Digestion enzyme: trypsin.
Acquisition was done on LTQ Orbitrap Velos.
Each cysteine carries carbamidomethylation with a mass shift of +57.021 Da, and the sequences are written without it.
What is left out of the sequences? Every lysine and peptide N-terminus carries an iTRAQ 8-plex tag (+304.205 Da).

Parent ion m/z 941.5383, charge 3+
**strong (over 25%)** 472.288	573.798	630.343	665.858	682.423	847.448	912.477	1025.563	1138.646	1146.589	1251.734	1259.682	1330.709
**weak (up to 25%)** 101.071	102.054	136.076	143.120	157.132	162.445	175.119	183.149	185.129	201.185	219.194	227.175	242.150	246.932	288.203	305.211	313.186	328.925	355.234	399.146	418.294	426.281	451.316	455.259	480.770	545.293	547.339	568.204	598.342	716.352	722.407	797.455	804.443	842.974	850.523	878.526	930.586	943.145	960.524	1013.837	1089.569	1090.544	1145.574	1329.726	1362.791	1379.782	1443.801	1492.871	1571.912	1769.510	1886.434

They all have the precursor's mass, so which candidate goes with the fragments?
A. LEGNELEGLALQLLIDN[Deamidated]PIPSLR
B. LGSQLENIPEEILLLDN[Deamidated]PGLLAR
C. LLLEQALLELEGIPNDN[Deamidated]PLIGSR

Choice A, LEGNELEGLALQLLIDN[Deamidated]PIPSLR.

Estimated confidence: very strong
Fragment matches: immonium Q (101.071) | immonium E (102.054) | int LA-CO (157.132) | y1 (175.119) | int LA (185.129) | int LL (227.175) | int LQ (242.150) | y2 (288.203) | cleaved tag (305.211) | int ALQ (313.186) | int LQL (355.234) | b1 (418.294) | y4-NH3 (455.259) | y4 (472.288) | b2 (547.339) | y6 (682.423) | y7 (797.455) | b5 (847.448) | y8 (912.477) | b6 (960.524) | y9 (1025.563) | b7 (1089.569) | y10 (1138.646) | b8 (1146.589) | y11 (1251.734) | b9 (1259.682) | b10 (1330.709) | y12 (1379.782) | b11 (1443.801) | y13 (1492.871)